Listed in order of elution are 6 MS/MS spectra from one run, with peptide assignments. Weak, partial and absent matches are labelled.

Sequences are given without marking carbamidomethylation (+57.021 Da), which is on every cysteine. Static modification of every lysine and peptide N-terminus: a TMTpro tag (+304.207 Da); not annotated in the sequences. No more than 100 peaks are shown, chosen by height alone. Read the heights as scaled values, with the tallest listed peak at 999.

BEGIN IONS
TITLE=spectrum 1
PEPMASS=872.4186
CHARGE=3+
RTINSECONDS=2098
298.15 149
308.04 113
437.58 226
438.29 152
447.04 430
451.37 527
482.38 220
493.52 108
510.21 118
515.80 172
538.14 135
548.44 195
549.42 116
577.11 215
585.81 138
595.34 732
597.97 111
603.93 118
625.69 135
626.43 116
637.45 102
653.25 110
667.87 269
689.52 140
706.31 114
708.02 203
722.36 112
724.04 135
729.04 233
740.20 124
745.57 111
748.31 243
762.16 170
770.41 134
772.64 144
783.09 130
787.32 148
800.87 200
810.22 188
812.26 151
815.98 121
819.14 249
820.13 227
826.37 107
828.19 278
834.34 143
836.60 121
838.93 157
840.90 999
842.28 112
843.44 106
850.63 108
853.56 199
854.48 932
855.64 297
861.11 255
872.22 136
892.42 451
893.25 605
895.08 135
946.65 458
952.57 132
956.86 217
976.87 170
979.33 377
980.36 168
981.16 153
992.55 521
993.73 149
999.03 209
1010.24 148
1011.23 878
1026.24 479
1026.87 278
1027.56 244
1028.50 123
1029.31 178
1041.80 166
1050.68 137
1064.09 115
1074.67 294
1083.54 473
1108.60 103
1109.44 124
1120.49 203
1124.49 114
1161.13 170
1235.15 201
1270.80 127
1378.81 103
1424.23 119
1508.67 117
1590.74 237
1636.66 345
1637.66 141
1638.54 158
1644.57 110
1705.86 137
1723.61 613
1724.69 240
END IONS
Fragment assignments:
y6++ or b6++	447.04
y1	451.37
y2	538.14
y3	595.34
y4-H2O	706.31
y11++	748.31
y12++	812.26
b12++	819.14
y6	892.42
b6	893.25
b15++	946.65
y7	979.33
y7 iso1	980.36
b7	992.55
b7 iso1	993.73
b16++	1011.23
y8	1108.60
b8	1120.49
b12	1636.66
b12 iso1	1637.66
b13	1723.61
b13 iso1	1724.69
Top candidate: EN[Deamidated]GTDAVQEEEESPAEGSK (confidence 0.98)

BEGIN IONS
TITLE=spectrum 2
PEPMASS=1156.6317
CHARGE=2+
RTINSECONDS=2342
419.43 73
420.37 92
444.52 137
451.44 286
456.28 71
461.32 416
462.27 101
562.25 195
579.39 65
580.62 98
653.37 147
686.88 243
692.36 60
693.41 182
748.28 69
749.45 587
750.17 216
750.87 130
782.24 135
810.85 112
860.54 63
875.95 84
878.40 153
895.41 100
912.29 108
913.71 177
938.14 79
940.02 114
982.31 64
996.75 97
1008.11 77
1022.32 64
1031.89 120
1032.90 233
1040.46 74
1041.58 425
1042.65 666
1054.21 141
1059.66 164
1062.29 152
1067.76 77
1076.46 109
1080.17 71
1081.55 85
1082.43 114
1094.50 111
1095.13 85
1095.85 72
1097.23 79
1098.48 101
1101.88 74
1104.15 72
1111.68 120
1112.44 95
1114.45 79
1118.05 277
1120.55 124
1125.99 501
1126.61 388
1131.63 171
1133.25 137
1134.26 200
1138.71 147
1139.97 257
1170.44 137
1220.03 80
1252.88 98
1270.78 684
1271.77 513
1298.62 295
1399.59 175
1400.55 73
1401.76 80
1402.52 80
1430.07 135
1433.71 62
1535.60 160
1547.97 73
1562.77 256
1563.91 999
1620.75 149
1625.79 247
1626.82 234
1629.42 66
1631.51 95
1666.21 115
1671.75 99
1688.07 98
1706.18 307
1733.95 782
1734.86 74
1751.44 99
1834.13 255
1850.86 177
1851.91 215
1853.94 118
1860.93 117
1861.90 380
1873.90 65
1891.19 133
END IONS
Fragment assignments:
y1	451.44
b1	461.32
b1 iso1	462.27
y2	579.39
y3	692.36
y4	749.45
y5-H2O	860.54
y5	878.40
b5-NH3	895.41
y6 or b6	1041.58
b7-NH3	1081.55
b7	1098.48
y9	1270.78
y9 iso1	1271.77
b10	1433.71
b11	1562.77
y12	1625.79
y12 iso1	1626.82
y14	1850.86
y14 iso1	1851.91
b14	1860.93
Top candidate: RPQPEEGATYEGIQK selected as M+1 (confidence 0.95)

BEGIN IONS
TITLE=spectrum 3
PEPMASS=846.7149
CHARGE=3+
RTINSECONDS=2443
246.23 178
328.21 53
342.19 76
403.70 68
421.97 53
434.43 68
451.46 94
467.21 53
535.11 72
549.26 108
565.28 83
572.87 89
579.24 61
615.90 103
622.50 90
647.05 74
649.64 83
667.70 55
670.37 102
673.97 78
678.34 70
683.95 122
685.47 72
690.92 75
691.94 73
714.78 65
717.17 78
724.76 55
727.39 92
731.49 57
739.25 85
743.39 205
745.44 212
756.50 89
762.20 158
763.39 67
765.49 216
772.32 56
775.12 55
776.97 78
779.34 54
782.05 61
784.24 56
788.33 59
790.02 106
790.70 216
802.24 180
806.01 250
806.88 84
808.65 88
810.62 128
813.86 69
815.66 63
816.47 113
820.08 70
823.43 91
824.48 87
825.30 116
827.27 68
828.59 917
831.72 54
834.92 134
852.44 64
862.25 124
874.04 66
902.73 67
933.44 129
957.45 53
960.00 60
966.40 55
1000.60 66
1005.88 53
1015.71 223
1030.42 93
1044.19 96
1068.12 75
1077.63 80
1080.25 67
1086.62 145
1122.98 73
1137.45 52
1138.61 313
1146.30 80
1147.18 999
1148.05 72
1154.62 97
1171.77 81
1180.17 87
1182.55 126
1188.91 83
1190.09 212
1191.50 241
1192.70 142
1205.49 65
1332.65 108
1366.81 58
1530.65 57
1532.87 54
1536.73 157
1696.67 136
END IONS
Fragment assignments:
y2	246.23
b1	434.43
y5	549.26
y13++	739.25
y7	743.39
y8-NH3	825.30
b6	862.25
b7	933.44
y9	957.45
y10	1086.62
b19++	1147.18
b20++	1182.55
b9	1191.50
b13	1696.67
Top candidate: EQAGGDAT[Formyl]ENFEDVGHSTDAR (confidence 0.90)

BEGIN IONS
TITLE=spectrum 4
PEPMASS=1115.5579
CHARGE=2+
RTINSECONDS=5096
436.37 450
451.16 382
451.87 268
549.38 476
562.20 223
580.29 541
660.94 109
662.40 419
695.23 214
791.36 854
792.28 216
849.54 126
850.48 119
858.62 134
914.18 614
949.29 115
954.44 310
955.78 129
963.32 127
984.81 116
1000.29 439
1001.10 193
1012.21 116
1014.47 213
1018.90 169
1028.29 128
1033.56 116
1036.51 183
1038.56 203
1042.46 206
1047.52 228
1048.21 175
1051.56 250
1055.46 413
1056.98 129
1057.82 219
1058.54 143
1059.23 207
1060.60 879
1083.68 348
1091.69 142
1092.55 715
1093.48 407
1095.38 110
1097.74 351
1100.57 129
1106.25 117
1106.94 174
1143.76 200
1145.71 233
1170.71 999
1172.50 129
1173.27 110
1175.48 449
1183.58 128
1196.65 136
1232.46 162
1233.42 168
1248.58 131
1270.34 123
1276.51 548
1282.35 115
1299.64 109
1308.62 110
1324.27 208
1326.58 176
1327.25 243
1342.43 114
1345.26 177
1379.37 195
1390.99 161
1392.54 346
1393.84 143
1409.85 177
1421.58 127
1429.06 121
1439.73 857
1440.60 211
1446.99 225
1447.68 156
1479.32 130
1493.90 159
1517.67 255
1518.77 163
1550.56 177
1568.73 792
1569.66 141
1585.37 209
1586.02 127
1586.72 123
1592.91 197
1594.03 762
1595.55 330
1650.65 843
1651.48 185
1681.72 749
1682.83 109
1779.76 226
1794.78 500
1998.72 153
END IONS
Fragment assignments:
b1	436.37
y1	451.16
b2	549.38
y2	580.29
b3	662.40
y3	695.23
b4	791.36
b4 iso1	792.28
y4	858.62
b5	954.44
y6-H2O	1042.46
b6	1055.46
y6	1060.60
b7	1170.71
y7	1175.48
y8	1276.51
y9-H2O	1421.58
y9	1439.73
y9 iso1	1440.60
b10-H2O	1517.67
b10-H2O iso1	1518.77
y10-H2O	1550.56
y10	1568.73
y10 iso1	1569.66
b11	1650.65
b11 iso1	1651.48
y11	1681.72
y11 iso1	1682.83
b12	1779.76
y12	1794.78
Top candidate: MLLEYTDSS[Formyl]YDEK (confidence 0.50); alternatively MLLEYTDS[Formyl]SYDEK (confidence 0.40)
The doubt is over which residue is modified.

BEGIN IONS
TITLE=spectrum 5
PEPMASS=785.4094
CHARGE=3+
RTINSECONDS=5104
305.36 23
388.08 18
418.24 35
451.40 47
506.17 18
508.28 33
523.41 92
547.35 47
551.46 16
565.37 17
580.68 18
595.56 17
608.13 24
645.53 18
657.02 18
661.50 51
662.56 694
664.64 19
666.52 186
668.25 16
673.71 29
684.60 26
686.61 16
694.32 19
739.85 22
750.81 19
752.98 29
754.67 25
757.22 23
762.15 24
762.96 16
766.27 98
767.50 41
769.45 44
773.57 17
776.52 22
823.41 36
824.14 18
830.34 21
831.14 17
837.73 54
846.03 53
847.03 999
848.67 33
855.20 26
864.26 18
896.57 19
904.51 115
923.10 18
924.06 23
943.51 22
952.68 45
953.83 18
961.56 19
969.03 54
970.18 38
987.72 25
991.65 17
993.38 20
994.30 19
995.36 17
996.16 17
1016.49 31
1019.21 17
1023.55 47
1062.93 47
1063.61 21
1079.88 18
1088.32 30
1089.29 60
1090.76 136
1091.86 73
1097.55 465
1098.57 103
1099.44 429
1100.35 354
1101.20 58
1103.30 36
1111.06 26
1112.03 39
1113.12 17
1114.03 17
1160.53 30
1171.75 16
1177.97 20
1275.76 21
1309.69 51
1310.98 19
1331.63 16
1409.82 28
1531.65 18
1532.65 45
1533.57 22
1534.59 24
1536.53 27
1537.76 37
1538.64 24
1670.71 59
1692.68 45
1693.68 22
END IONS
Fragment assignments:
b1	418.24
y1	451.40
y3	662.56
b9++ or a3	666.52
b10++	739.85
y11++	766.27
b4	823.41
b12++	847.03
y13++	904.51
b14-H2O++	943.51
b14++	952.68
y14++	969.03
y6	1023.55
y7	1160.53
Top candidate: IEFEGQSVDFVDPNK with a sodium ion in place of a proton (+21.982 Da); the site is not settled (confidence 0.90)

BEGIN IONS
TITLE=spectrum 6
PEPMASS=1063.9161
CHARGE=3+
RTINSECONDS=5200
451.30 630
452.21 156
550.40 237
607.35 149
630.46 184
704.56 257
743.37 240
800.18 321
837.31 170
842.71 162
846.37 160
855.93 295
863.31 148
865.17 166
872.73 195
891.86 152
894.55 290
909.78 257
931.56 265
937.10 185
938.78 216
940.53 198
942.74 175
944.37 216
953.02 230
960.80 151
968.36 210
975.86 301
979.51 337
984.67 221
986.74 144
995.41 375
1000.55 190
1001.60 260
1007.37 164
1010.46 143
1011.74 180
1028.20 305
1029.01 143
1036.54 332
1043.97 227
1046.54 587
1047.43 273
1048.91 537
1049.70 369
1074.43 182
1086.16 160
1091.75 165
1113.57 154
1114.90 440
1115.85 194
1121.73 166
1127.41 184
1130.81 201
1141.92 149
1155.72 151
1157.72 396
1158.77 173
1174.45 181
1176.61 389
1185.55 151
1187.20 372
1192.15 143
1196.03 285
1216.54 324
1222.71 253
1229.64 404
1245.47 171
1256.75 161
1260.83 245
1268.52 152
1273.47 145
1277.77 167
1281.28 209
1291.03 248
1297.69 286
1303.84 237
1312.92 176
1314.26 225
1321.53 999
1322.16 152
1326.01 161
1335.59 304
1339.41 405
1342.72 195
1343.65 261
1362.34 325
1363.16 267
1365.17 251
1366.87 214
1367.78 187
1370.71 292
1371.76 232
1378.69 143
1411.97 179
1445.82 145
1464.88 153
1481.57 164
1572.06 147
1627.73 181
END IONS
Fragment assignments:
y1	451.30
y1 iso1	452.21
y2	550.40
b3	630.46
y15++	938.78
y16++	995.41
b8	1001.60
b19++	1091.75
Top candidate: VLILGSGGLSIGQAGEFDYSGS[Formyl]QAVK (confidence 0.45); alternatively VLILGSGGLSIGQAGEFDYS[Formyl]GSQAVK (confidence 0.35); alternatively VLILGSGGLS[Formyl]IGQAGEFDYSGSQAVK (confidence 0.05)
The doubt is over which residue is modified.

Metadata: Source organism: Mus musculus. Mouse liver proteins digested with trypsin, peptides labelled with TMTpro 16-plex, pooled 1:1 across channels, C18 SPE; Orbitrap Eclipse LC-MS with hrMS2, SPS-MS3 or RTS-MS3 acquisition, with or without FAIMS. Sample conditions: material: liver; mixed channels: liver from 8 mouse strains (129S1/SvImJ, A/J, C57BL/6J, CAST/EiJ, NOD/ShiLtJ, NZO/HlLtJ, PWK/PhJ, WSB/EiJ). Protease: trypsin. For these measurements the instrument was Orbitrap Eclipse and fragmentation was done by CID. Fragment m/z values are accurate only to about 0.5.